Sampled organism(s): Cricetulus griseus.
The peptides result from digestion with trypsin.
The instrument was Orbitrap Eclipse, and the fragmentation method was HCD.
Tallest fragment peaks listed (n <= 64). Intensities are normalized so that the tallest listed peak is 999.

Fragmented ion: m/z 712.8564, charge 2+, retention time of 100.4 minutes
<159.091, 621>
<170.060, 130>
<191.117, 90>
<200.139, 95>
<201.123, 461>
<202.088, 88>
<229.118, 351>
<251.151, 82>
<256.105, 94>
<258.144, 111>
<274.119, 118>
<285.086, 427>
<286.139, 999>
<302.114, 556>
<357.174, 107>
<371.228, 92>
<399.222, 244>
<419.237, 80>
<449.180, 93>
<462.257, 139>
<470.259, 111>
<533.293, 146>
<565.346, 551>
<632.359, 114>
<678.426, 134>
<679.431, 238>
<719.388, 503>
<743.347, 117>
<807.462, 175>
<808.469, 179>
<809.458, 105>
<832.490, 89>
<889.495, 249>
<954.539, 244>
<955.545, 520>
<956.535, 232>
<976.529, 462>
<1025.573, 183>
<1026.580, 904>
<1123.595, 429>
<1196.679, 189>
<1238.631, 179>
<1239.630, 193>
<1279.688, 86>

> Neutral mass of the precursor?
1423.698 Da, the result of (m/z minus 1.00728) times 2.

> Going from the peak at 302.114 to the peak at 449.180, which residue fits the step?
Here the gap is 147.066, a match for phenylalanine (F) with its residue mass of 147.068.

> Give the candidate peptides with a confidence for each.
WDFSGISVASVEK (confidence 99%)

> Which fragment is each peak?
immonium W: 159.091
y2-H2O: 258.144
a2: 274.119
b2: 302.114
ISVA internal: 371.228
b3: 449.180
y4: 462.257
y5: 533.293
y6: 632.359
y7: 719.388
y8: 832.490
y9: 889.495
y10: 976.529
y11: 1123.595
y12: 1238.631
y12+i: 1239.630
Looks chimeric with: DLGLAFEIPAHIK [z=2] - b2 229.118, b3 286.139, b4 399.222, b5 470.259, y5 565.346, y6 678.426, y8 954.539, y9 1025.573